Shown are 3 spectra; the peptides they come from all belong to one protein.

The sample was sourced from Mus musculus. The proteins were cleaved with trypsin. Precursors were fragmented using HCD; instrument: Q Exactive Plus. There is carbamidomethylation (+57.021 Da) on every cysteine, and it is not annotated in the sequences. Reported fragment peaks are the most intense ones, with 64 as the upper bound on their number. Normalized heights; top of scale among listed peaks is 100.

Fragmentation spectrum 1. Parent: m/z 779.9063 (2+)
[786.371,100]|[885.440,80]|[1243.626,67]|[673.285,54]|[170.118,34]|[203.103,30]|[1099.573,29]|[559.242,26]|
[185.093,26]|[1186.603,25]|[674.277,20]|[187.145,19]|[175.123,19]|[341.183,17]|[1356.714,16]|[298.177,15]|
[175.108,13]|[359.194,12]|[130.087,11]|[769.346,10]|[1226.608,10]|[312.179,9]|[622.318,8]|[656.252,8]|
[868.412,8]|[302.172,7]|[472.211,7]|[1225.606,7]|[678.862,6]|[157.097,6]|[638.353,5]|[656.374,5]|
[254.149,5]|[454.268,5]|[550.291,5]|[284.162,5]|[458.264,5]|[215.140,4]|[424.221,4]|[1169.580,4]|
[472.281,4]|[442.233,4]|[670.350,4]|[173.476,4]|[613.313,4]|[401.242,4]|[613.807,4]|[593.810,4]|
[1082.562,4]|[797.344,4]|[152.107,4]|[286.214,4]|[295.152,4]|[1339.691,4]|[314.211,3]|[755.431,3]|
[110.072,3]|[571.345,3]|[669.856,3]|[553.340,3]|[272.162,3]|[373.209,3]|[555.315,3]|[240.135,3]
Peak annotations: 786.371 (y6), 885.440 (y7), 1243.626 (y10), 673.285 (y5), 203.103 (b2), 1099.573 (y8), 559.242 (y4), 185.093 (b2-H2O), 1186.603 (y9), 187.145 (internal TL-CO), 341.183 (internal GSK(hib)-H2O), 1356.714 (y11), 298.177 (b3-H2O), 175.108 (a2), 359.194 (internal GSK(hib)), 769.346 (y6-NH3), 1226.608 (y10-NH3), 312.179 (y2), 622.318 (y10^2+), 868.412 (y7-NH3), 302.172 (internal SK(hib)), 472.211 (y3), 1225.606 (y10-H2O), 678.862 (y11^2+), 254.149 (internal TLG-H2O), 550.291 (y8^2+), 284.162 (internal SK(hib)-H2O), 458.264 (internal GSK(hib)V), 215.140 (internal TL), 1169.580 (y9-NH3), 472.281 (internal LGSK(hib)), 442.233 (b5-H2O), 670.350 (y11-NH3^2+), 613.313 (y10-H2O^2+), 401.242 (internal SK(hib)V), 613.807 (y10-NH3^2+), 593.810 (y9^2+), 286.214 (internal K(hib)V-CO), 295.152 (y2-NH3), 1339.691 (y11-NH3), 314.211 (internal K(hib)V), 755.431 (b7-H2O), 110.072 (immonium H), 669.856 (y11-H2O^2+), 272.162 (internal TLG), 373.209 (b4)
Assignment: TTLGSK(hib)VINSCHR (probable)

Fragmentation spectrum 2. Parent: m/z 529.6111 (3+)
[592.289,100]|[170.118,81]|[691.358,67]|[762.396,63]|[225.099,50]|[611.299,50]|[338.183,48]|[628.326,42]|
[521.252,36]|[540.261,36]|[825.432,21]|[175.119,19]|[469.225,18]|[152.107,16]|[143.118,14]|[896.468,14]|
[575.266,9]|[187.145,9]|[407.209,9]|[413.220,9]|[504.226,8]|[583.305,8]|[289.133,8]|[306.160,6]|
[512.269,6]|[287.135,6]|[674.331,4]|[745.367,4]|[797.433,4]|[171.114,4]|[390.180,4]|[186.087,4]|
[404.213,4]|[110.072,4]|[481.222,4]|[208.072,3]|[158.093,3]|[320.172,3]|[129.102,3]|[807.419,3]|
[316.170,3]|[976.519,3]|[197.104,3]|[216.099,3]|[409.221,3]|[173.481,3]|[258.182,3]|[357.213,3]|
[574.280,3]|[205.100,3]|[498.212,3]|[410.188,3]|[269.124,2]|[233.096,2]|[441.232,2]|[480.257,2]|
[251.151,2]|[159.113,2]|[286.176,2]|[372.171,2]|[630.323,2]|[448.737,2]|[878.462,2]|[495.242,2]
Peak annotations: 592.289 (y5), 691.358 (y6), 762.396 (y7), 225.099 (b2), 611.299 (b6), 338.183 (b3), 521.252 (y4), 540.261 (b5), 825.432 (b7), 175.119 (y1), 469.225 (b4), 143.118 (internal AV-CO), 896.468 (b8), 575.266 (y5-NH3), 407.209 (y3), 413.220 (b7^2+), 504.226 (y4-NH3), 583.305 (a6), 289.133 (y2-NH3), 306.160 (y2), 512.269 (a5), 287.135 (internal ANT), 674.331 (y6-NH3), 745.367 (y7-NH3), 797.433 (a7), 171.114 (internal AV), 390.180 (y3-NH3), 186.087 (internal AN), 404.213 (b7-H2O^2+), 110.072 (immonium H), 158.093 (y1-NH3), 320.172 (b3-H2O), 807.419 (b7-H2O), 316.170 (internal IMA), 976.519 (y8), 197.104 (a2), 216.099 (internal NT), 258.182 (internal AK(hib)-CO), 357.213 (internal AAK(hib)), 574.280 (y5-H2O), 205.100 (internal TM-CO), 269.124 (internal ANT-H2O), 233.096 (internal TM), 441.232 (a4), 480.257 (y8-NH3^2+), 251.151 (internal HI), 286.176 (internal AK(hib)), 448.737 (b8^2+), 878.462 (b8-H2O)
Assignment: SHIMAAK(hib)AVANTMR (probable)

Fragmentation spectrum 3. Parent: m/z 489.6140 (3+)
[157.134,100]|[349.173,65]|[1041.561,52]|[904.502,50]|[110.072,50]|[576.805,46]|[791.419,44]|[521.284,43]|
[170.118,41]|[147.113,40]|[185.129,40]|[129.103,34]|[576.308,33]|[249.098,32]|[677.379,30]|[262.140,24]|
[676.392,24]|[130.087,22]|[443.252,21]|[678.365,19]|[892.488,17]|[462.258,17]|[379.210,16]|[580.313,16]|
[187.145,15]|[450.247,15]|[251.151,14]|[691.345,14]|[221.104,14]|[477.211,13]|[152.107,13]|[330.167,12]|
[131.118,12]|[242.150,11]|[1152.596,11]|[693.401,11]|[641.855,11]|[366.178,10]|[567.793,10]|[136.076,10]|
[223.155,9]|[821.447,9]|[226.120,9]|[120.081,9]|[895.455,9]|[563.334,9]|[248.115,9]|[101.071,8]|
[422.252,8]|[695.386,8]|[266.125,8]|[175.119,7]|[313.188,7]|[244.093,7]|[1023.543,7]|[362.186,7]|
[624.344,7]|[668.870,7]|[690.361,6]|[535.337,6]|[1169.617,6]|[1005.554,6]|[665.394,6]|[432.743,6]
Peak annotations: 157.134 (a2), 349.173 (y3), 1041.561 (y8), 904.502 (y7), 110.072 (immonium H), 576.805 (y9-NH3^2+), 791.419 (y6), 521.284 (y8^2+), 147.113 (y1), 185.129 (b2), 129.103 (y1-H2O), 576.308 (y9-H2O^2+), 677.379 (y11^2+), 262.140 (y2), 676.392 (y5), 130.087 (y1-NH3), 443.252 (internal LDK(hib)), 462.258 (y4), 379.210 (internal IQH), 580.313 (internal HLDK(hib)), 450.247 (internal AIQH), 251.151 (internal HL), 330.167 (internal DK(hib)), 242.150 (internal IQ), 1152.596 (y9-NH3), 641.855 (y10^2+), 366.178 (internal HLD), 223.155 (internal HL-CO), 563.334 (b5), 101.071 (immonium Q), 266.125 (internal QH), 313.188 (internal AIQ), 1023.543 (y8-H2O), 535.337 (a5), 1169.617 (y9)
Assignment: IAIQHLDK(hib)ISDK (probable)

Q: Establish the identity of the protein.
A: T-complex protein 1 subunit epsilon (Cct5, P80316).

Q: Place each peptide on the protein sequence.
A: SHIMAAKAVANTMR (36-49), IAIQHLDKISDK (143-154), TTLGSKVINSCHR (171-183).

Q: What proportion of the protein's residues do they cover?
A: They account for 39 of the protein's 541 residues (7%).